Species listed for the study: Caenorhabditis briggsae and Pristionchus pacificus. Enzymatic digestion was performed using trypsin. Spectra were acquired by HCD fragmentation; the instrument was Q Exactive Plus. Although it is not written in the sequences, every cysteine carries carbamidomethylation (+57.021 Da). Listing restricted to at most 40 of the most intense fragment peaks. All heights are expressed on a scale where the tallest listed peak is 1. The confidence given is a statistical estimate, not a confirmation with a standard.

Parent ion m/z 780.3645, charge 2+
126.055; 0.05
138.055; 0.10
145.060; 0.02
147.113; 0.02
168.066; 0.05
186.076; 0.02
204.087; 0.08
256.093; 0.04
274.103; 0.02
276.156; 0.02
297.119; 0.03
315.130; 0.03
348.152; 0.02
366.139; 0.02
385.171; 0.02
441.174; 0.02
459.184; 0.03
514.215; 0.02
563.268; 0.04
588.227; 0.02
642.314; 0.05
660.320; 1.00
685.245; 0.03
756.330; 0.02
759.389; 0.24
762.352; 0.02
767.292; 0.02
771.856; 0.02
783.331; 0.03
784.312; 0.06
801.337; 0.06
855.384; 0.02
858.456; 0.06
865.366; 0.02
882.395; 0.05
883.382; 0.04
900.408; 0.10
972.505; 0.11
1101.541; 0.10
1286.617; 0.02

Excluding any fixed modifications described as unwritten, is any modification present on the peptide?
No reportable modification.

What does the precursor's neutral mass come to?
1558.714 Da, where the mass equals 2 times (m/z − 1.00728).

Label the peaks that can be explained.
147.113: y1
276.156: y2
563.268: y5
660.320: y6
759.389: y7
858.456: y8
972.505: y9
1101.541: y10
1286.617: y12
145.060: b2
274.103: b3
459.184: b5
588.227: b6
801.337: b8
900.408: b9
642.314: y6-H2O
256.093: b3-H2O
441.174: b5-H2O
685.245: b7-NH3
783.331: b8-H2O
784.312: b8-NH3
882.395: b9-H2O
883.382: b9-NH3
771.856: parent-NH3++
297.119: internal-EGQ-H2O
315.130: internal-EGQ
385.171: internal-PGTE
514.215: internal-PGTEE

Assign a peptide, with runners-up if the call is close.
GSEGQENVVPGTEEK [near certain]

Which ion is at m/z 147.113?
Peak at m/z 147.113, assigned y1: the last residue (K), charge 1+.

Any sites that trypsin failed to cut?
No missed sites.

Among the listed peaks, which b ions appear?
b2, b3, b5, b6, b8 and b9.

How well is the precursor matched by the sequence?
Theory gives m/z 780.3628; the error is then +2.1 ppm.